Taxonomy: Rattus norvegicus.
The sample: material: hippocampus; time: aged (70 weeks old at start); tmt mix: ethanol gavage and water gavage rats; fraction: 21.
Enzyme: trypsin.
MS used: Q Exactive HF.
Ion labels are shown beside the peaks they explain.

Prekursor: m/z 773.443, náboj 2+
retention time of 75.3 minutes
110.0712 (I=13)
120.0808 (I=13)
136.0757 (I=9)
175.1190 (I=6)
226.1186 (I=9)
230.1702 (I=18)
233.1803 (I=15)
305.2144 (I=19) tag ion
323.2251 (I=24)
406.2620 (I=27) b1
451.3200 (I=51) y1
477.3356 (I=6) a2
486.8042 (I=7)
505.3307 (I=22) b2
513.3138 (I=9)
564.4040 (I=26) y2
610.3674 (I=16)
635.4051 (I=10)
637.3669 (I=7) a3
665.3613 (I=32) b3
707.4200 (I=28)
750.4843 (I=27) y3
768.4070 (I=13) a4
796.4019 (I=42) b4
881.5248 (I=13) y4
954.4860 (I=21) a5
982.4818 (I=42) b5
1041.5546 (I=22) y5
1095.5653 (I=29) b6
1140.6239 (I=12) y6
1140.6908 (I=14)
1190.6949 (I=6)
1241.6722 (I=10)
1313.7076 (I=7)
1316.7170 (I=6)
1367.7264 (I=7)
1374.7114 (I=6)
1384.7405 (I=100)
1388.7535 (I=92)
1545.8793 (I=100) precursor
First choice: (tmtpro)-TVC(cam)MWLK(tmtpro)
Probability: 99%
PTMs: a TMTpro tag on the N-terminus, carbamidomethylation on C3 and a TMTpro tag on K7 | Calculated mass: 1544.8704 Da | Explained intensity: 55% | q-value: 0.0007 | Source protein: Neuronal pentraxin-1 (Nptx1, P47971) | Position in protein: 254-260 | Observed mass: 1544.871 Da | Peptide ends: one end was not made by the enzyme